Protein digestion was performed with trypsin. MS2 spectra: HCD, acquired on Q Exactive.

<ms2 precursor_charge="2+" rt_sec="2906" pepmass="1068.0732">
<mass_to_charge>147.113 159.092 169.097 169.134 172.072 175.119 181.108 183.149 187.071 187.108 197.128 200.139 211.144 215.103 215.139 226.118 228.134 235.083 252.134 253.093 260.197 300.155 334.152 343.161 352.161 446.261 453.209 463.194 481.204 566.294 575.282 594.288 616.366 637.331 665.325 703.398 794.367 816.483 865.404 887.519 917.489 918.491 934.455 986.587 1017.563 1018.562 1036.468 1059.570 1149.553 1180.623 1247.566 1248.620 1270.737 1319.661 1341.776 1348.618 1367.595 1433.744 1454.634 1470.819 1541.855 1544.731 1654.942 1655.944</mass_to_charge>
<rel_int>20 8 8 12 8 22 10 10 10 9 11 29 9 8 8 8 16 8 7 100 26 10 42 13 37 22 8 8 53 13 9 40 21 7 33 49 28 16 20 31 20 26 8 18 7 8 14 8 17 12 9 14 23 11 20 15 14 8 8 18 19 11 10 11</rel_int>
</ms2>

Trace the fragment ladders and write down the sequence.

Charge 2+ and m/z 1068.0732 put the neutral mass of the precursor at 2134.132 Da.

y series, read from the C-terminus, starting from water plus a proton (19.018):
y1 147.113: +128.095 = K
y2 260.197: +113.084 = L/I
y 446.261: +186.064 = a gap that fits W, or A + D, or E + G (order open)
y 616.366: +170.105 = a gap that fits A + V, or G + L/I (order open)
y 703.398: +87.032 = S
y 816.483: +113.085 = L/I
y 887.519: +71.036 = A
y 986.587: +99.068 = V
y 1270.737: +284.150 = a gap that fits Q + R (order open)
y 1341.776: +71.039 = A
y 1470.819: +129.043 = E
y 1541.855: +71.036 = A
y 1654.942: +113.087 = L/I
Step from the last y ion to MH+: 480.20 = a gap (residues unknown)

b-ion series, N-terminus onward, starting at 1.007 (a proton):
b2 253.093: +252.086 = a gap that fits D + H (order open)
b3 352.161: +99.068 = V
b4 481.204: +129.043 = E
b5 594.288: +113.084 = L/I
b6 665.325: +71.037 = A
b7 794.367: +129.042 = E
b8 865.404: +71.037 = A
b10 1036.468: +171.064 = a gap that fits G + N (order open)
b11 1149.553: +113.085 = L/I
b12 1248.620: +99.067 = V
b13 1319.661: +71.041 = A

Putting the steps together: [252.086]VELAEA[171.064]LVALS[170.105][186.064]LK. This is not a full sequence. L stands for leucine or isoleucine, which have the same mass.

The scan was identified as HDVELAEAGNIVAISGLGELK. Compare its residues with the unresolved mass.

The gap of 252.086 is HD, calculated 252.086.
The gap of 171.064 is GN, calculated 171.064.
The gap of 170.105 is GL, calculated 170.106.
The gap of 186.064 is GE, calculated 186.064.
The whole peptide comes to 2134.127 Da, against 2134.132 measured.

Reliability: almost certain, 99%
Peaks accounted for: {"147.113": "y1", "172.072": "int. GN", "187.071": "int. GE", "187.108": "int. DV-CO", "200.139": "int. NI-CO", "215.103": "int. DV", "228.134": "int. NI", "235.083": "b2-H2O", "253.093": "b2", "260.197": "y2", "300.155": "int. LGE", "334.152": "b3-H2O", "352.161": "b3", "446.261": "y4", "453.209": "a4", "463.194": "b4-H2O", "481.204": "b4", "566.294": "a5", "575.282": "b11^2", "594.288": "b5", "616.366": "y6", "637.331": "a6", "665.325": "b6", "703.398": "y7", "794.367": "b7", "816.483": "y8", "865.404": "b8", "887.519": "y9", "986.587": "y10", "1036.468": "b10", "1149.553": "b11", "1248.620": "b12", "1270.737": "y13", "1319.661": "b13", "1341.776": "y14", "1470.819": "y15", "1541.855": "y16", "1654.942": "y17", "1655.944": "y17 isotope"}